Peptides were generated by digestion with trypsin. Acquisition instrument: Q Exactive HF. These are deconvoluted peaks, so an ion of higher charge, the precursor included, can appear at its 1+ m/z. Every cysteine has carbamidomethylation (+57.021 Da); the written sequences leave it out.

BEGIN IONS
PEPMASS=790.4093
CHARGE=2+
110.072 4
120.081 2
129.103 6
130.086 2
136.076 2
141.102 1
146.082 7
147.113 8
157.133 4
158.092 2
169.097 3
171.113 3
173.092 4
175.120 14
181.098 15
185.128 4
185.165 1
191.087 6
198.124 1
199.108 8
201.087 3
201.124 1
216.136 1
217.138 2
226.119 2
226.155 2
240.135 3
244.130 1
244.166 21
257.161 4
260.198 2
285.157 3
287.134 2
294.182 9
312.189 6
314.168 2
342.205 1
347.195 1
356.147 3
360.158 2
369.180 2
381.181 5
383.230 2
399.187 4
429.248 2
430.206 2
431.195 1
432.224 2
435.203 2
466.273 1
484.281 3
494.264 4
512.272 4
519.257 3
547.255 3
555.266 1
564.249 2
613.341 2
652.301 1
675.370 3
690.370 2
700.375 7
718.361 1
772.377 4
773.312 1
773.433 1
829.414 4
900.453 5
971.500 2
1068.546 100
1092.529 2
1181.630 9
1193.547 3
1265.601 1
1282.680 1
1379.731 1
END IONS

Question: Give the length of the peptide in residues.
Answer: The peptide is 17 residues long.

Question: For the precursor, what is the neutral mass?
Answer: With 1.00728 as the proton mass, (m/z − 1.00728) × 2 = 1578.804 Da.

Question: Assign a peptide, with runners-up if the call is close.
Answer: AEPTLPAAESGPAAAAR
Probability: 99%

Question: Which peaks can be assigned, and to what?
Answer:
- y(1), 175.120
- y(7), 613.341
- y(8), 700.375
- y(9), 829.414
- y(10), 900.453
- y(11), 971.500
- y(12), 1068.546
- y(13), 1181.630
- y(14), 1282.680
- y(15), 1379.731
- y(15)++, 690.370
- b(2), 201.087
- b(4), 399.187
- b(5), 512.272
- y(1)-NH3, 158.092
- b(4)-H2O, 381.181
- b(5)-H2O, 494.264
- a(2), 173.092
- a(5), 484.281
- int PA-CO, 141.102
- int PA, 169.097
- int PT-CO, 171.113
- int PT-H2O, 181.098
- int PT, 199.108
- int GPA, 226.119
- int PAA, 240.135
- int AAAA, 285.157
- int PAAE, 369.180
- int TLPA, 383.230

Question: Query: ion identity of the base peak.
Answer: m/z 1068.546 corresponds to y(12), i.e. the last 12 residues (PAAESGPAAAAR), charge 1+.

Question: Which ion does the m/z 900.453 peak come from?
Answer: m/z 900.453 is labelled y(10), which refers to the last 10 residues (AESGPAAAAR), charge 1+.

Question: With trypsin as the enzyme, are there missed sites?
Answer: None.

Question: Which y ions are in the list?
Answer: y1, y7, y8, y9, y10, y11, y12, y13, y14 and y15.